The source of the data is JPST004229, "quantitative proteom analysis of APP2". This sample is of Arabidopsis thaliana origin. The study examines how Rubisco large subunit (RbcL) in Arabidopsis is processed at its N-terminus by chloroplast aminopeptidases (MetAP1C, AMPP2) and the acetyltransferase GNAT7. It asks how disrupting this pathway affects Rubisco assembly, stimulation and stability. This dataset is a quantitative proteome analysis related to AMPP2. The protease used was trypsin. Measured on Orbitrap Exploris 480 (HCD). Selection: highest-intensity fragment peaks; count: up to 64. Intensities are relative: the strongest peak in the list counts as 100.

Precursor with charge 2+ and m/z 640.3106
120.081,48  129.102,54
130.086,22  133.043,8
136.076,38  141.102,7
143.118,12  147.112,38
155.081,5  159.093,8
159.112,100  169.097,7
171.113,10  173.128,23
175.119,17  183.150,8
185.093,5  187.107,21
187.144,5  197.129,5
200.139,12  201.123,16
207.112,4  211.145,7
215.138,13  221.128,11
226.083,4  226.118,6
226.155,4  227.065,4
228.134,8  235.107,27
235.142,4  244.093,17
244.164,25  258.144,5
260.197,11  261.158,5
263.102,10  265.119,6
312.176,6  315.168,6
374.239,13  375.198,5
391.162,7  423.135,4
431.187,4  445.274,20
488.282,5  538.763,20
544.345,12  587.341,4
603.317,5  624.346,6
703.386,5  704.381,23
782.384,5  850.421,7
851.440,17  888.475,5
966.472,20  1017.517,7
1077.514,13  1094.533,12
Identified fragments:
147.112: y1
261.158: y2
375.198: y4
488.282: y5
888.475: y9
1017.517: y10
263.102: b2
129.102: y1-18
130.086: y1-17
235.107: a2
228.134: internal-LGG
120.081: imm F
Best candidate: DFESDVVLGGNK - 0.99
Mods: none
Chemical formula: C55H86N14O21
Calculated monoisotopic mass: 1278.6092 Da
Mass error: -2.0 ppm
Backbone bonds with an ion: 6 of 11
Residues the ladder does not order: D1-F2, S4-V7